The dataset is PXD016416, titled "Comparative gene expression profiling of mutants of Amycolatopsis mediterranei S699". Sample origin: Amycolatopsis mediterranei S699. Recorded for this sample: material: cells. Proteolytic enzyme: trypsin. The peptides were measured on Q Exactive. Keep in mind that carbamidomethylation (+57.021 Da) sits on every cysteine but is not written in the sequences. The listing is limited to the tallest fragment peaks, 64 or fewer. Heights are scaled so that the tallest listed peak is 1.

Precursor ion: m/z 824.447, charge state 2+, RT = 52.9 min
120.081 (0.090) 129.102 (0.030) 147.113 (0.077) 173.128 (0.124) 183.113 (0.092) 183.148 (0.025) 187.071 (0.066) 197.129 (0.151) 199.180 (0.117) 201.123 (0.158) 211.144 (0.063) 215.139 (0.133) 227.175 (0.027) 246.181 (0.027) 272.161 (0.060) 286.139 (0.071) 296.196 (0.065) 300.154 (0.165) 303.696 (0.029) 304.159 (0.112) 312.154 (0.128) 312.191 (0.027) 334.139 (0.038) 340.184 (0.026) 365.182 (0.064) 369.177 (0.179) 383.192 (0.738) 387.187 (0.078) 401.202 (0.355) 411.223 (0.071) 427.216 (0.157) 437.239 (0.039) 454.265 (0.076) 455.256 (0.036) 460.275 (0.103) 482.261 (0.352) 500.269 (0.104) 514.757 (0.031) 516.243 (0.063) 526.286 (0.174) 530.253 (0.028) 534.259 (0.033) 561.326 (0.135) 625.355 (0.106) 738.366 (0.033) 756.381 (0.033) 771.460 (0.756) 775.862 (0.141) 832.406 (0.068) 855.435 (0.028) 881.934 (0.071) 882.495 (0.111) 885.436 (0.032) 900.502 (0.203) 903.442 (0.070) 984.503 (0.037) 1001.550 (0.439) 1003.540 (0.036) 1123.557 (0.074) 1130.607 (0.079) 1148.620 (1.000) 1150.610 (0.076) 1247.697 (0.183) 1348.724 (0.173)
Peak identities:
1148.620	y10
771.460	y7
383.192	b4-18
1001.550	y9
401.202	b4
482.261	b5-18
900.502	y8
1247.697	y11
526.286	internal-PLTDV
1348.724	y12
300.154	b3
201.123	internal-TV
427.216	internal-PLTD
197.129	internal-IT-18
561.326	y5
215.139	internal-IT
173.128	internal-TV-28
882.495	y8-18
625.355	internal-PLTDVV
500.269	b5
460.275	y4
183.113	internal-TV-18
120.081	immonium F
1130.607	y10-18
147.113	y1
187.071	b2
211.144	internal-PL
272.161	a3
129.102	y1-18
246.181	y2
312.191	internal-PLT
340.184	internal-EPL
183.148	internal-PL-28
Peptide candidates:
#1 ADITVFTEPLTDVVK (prob. 0.99)
Modified residues: none | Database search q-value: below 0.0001 | Protein: Phosphoglycerate dehydrogenase (RAM_13840, A0A9R0NV95) | Observed mass: 1646.879 Da | Residues whose order the peaks leave open: A1-D2, P9-L10, D12-V13